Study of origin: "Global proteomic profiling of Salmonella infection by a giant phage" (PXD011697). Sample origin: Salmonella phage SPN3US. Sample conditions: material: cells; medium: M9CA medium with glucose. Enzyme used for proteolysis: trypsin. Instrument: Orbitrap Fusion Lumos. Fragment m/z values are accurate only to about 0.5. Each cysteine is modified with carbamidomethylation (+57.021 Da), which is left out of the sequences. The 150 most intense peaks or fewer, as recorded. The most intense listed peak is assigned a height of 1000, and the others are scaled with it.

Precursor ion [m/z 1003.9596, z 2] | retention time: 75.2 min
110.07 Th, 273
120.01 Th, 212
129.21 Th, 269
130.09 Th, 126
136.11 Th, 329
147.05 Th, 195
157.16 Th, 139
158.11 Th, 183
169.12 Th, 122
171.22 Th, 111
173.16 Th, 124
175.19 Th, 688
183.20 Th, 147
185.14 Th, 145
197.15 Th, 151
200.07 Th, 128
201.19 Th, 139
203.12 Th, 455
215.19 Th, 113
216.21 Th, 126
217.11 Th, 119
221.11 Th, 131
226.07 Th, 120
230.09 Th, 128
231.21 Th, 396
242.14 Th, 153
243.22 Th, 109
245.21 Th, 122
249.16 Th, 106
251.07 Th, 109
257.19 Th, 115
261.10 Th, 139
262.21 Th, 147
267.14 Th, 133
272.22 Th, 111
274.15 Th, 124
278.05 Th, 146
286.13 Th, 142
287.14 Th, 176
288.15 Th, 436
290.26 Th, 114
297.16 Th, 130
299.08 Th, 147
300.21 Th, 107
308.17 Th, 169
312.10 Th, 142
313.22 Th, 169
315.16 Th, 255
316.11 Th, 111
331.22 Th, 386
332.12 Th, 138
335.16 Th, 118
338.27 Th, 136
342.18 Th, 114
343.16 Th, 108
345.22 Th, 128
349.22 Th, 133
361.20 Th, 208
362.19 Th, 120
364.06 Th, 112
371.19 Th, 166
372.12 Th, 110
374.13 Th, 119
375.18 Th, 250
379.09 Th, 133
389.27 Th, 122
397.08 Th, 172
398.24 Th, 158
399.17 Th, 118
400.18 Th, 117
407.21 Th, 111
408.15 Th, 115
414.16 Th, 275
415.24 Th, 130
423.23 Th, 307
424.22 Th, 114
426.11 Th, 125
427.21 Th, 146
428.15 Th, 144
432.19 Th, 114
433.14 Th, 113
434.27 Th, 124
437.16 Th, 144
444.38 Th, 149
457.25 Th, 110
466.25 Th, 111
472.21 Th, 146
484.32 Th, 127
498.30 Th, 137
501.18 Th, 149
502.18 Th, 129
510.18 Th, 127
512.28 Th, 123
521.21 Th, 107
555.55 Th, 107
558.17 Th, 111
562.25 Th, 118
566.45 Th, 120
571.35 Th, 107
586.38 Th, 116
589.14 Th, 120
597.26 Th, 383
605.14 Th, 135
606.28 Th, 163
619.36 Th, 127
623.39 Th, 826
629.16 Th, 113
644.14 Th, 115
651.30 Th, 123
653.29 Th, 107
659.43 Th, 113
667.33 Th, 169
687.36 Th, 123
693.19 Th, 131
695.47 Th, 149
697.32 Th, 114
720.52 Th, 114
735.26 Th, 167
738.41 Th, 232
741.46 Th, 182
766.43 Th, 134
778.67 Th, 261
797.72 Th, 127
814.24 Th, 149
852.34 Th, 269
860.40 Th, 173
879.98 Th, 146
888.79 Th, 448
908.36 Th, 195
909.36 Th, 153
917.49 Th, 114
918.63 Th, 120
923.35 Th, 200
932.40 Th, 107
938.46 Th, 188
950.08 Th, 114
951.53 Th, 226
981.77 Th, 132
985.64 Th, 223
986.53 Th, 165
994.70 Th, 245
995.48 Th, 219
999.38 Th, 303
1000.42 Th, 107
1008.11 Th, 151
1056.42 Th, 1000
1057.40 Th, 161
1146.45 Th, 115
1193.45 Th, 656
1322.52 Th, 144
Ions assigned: 175.19: y1 +R, 274.15: y2 +V, 375.18: y3 +T, 623.39: y5 +TF, 738.41: y6 +D, 852.34: y7 +N, 999.38: y8 +F, 1056.42: y9 +G, 1193.45: y10 +H, 597.26: y10^2, 1322.52: y11 +E, 888.79: y15^2, 231.21: b2 +MV, 288.15: b3 +G, 814.24: b7, 951.53: b8 +H, 157.16: y1-H2O, 667.33: b6-H2O, 203.12: a2, 423.23: a4, 110.07: Imm-H, 120.01: Imm-F, 136.11: Imm-Y, 1000.42: y8 isotope, 1057.40: y9 isotope
Call: MVGYSFEHGFNDTFTVR (confidence 0.99)
PTMs: none; Calculated mass: 2005.8992 Da; Mass error: +2.7 ppm; Intensity explained: 33%; Bonds covered: 12 of 16; Order not fixed by the main ion series: M1-V2, Y4-F6, T13-F14